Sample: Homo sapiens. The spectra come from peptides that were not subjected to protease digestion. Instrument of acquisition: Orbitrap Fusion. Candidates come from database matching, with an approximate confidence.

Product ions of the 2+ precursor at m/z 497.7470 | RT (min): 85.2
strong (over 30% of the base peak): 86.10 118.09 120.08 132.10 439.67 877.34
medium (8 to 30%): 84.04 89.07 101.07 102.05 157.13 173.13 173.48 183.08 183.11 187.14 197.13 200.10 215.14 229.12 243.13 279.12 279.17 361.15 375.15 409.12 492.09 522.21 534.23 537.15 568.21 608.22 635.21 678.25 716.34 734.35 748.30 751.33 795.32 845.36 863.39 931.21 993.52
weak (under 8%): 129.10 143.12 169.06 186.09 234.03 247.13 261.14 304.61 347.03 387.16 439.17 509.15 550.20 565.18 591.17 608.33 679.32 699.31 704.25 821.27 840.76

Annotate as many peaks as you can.
y1 +L = 132.10; y2 +E = 261.14; y5 +FSL = 608.33; b2 +GQ = 186.09; b4 +NS = 387.16; b5 +F = 534.23; b7 +SL = 734.35; b8 +E = 863.39; y2-H2O = 243.13; b2-NH3 = 169.06; b7-H2O = 716.34; Imm-E-H2O = 84.04; Imm-L/I = 86.10; Imm-Q = 101.07; Imm-E = 102.05; Imm-F = 120.08

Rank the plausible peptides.
GQNSFSLEL
Match probability: 98%
Runners-up: n/a

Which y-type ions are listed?
y1, y2 and y5.

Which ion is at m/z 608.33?
m/z 608.33, ion y5, the last 5 residues (FSLEL), charge 1+.

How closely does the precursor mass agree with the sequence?
The error is +2.7 ppm, given a calculated m/z of 497.7456.